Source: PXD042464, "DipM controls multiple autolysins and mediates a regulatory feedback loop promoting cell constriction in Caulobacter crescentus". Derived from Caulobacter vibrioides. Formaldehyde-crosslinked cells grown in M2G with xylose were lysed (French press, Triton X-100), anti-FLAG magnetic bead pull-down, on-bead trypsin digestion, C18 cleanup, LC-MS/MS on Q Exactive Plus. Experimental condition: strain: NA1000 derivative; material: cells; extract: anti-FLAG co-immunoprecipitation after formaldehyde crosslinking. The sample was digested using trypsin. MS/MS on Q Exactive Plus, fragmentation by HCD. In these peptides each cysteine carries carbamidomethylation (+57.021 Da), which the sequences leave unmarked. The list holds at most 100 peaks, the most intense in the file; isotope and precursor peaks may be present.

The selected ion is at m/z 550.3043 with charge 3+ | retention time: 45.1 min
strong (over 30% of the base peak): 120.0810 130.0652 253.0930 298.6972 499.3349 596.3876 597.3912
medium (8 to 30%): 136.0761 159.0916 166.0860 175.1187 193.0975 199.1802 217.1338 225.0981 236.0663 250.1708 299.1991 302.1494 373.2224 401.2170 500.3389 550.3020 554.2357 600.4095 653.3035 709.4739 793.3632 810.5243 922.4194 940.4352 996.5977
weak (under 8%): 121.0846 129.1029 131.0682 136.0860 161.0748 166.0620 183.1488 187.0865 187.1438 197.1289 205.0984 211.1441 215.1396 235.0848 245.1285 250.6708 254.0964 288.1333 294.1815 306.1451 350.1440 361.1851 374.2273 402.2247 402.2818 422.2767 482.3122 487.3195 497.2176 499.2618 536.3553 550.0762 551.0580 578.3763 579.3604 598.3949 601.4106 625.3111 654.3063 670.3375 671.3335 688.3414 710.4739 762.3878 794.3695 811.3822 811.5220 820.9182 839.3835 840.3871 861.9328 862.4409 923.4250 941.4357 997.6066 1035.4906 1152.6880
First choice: DHPFGVWTLPPVKR
Reliability: confident
Other candidates: none found
Chemical formula: C79H117N21O18 | Calculated mass: 1647.8885 Da | Source protein: Methyltransferase (CCNA_02340, A0A0H3CA74) | Protein positions: 233-246 | Taxon: Caulobacter vibrioides | Order taken from the database: D1-H2, V12-K13
Annotation: 596.3876: y5, 120.0810: Imm-F, 298.6972: y5²⁺, 253.0930: b2, 499.3349: y4, 597.3912: y5 isotope, 159.0916: Imm-W, 653.3035: b6, 922.4194: b8-H2O, 299.1991: y5²⁺ isotope, 709.4739: y6, 175.1187: y1, 302.1494: internal PFG, 810.5243: y7, 225.0981: a2, 401.2170: internal WTL, 996.5977: y8, 554.2357: b5, 250.1708: y4²⁺, 550.3020: prec³⁺, 940.4352: b8, 217.1338: internal PF-CO, 500.3389: y4 isotope, 839.3835: b7, 923.4250: b8-H2O isotope, 654.3063: b6 isotope, 183.1488: internal LP-CO, 187.1438: internal TL-CO, 422.2767: internal PPVK, 997.6066: y8 isotope, 579.3604: y5-NH3, 811.5220: y7 isotope, 625.3111: a6, 288.1333: internal WT, 1152.6880: y10, 254.0964: b2 isotope, 245.1285: internal PF, 211.1441: internal LP, 840.3871: b7 isotope, 598.3949: y5 2nd isotope, 710.4739: y6 isotope, 402.2818: y3, 941.4357: b8 isotope, 215.1396: internal TL, 121.0846: Imm-F isotope, 250.6708: y4²⁺ isotope, 235.0848: b2-H2O, 497.2176: b4, 294.1815: internal PPV, 197.1289: internal PV, 688.3414: internal PFGVWT, 482.3122: y4-NH3, 350.1440: b3, 205.0984: internal FG